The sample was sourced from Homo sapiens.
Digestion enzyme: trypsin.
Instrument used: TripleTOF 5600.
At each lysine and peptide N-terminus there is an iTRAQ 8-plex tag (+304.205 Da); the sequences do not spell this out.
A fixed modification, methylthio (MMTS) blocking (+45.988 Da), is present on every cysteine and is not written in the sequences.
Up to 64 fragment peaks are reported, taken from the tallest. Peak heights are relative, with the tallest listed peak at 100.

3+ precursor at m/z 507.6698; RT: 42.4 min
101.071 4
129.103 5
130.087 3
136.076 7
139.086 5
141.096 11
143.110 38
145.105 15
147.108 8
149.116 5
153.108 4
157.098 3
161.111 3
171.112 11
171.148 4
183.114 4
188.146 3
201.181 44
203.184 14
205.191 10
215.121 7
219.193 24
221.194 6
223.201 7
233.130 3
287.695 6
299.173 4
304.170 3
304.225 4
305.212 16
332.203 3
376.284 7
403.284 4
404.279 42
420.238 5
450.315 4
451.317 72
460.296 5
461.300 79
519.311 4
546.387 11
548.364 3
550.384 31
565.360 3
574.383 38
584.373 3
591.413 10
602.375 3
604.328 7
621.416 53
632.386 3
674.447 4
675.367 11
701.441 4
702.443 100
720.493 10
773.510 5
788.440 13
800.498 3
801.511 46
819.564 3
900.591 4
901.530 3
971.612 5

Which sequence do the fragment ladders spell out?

A neutral mass of 1519.988 Da follows from the precursor at m/z 507.6698 with charge 3+.

y series read C-terminus first; origin at water plus a proton (19.018):
y1 451.317: +432.299 = K(+304.21)
y2 550.384: +99.067 = V
y3 621.416: +71.032 = A
y4 720.493: +99.077 = V
y5 819.564: +99.071 = V
Subtracting the last y ion from MH+: 701.43 = an unread stretch

From the N-terminus, the b series, with one proton (1.007) as its origin:
b1 404.279: +403.272 = V with the terminal +304.21
b2 461.300: +57.021 = G
b3 574.383: +113.083 = L/I
b4 702.443: +128.060 = Q
b5 801.511: +99.068 = V
b6 900.591: +99.080 = V
b7 971.612: +71.021 = A
Difference between MH+ less water and the last b ion: 531.37 = a gap, perhaps K(+304.21) + V

So the match is VGLQVVAVK, and its mass works out to 1519.991 Da. Caveat: nothing in these steps tells L from I.

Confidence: near certain, 99%
Fragment ions: 101.071 immonium Q, 171.112 internal GL, 299.173 internal GLQ, 305.212 whole tag, 376.284 a1, 404.279 b1, 451.317 y1, 461.300 b2, 546.387 a3, 550.384 y2, 574.383 b3, 621.416 y3, 674.447 a4, 702.443 b4, 720.493 y4, 801.511 b5, 819.564 y5, 900.591 b6, 971.612 b7